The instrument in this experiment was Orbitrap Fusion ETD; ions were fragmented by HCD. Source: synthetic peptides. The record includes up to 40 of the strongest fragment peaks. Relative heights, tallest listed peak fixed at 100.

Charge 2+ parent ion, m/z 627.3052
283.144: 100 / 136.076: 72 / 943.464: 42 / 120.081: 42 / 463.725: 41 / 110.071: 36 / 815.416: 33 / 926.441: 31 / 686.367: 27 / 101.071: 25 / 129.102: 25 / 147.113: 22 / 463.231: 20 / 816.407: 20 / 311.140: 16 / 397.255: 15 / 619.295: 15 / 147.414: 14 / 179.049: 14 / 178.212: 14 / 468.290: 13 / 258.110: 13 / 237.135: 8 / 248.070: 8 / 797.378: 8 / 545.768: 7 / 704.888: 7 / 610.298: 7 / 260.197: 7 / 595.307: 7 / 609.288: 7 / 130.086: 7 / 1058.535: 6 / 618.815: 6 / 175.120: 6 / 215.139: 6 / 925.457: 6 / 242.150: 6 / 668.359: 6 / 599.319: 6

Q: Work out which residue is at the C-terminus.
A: Lysine, i.e. K.

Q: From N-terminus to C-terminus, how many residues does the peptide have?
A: Residues: 10.

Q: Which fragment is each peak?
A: y1+ = 147.113, y2+ = 260.197, y3+ = 397.255, y4+ = 468.290, y5+ = 599.319, y6+ = 686.367, y7+ = 815.416, y8+ = 943.464, y9++ = 545.768, b2+ = 311.140, y1-H2O+ = 129.102, y1-NH3+ = 130.086, y6-H2O+ = 668.359, y7-H2O+ = 797.378, y8-H2O+ = 925.457, y8-NH3+ = 926.441, y8-H2O++ = 463.231, y8-NH3++ = 463.725, a2+ = 283.144, internal QE = 258.110, immonium Q = 101.071, immonium H = 110.071, immonium F = 120.081, immonium Y = 136.076, y7+ M+1 = 816.407

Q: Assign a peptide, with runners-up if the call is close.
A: YFQESMAHLK (confidence 0.99)

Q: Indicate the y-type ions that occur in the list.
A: y1, y2, y3, y4, y5, y6, y7, y8 and y9.

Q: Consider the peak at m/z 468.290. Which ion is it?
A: The annotation at m/z 468.290 is y4+, which stands for the last 4 residues (AHLK), charge 1+.

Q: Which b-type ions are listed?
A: b2.

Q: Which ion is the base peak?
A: The ion at m/z 283.144 is a2+, corresponding to the first 2 residues (YF), charge 1+, minus CO.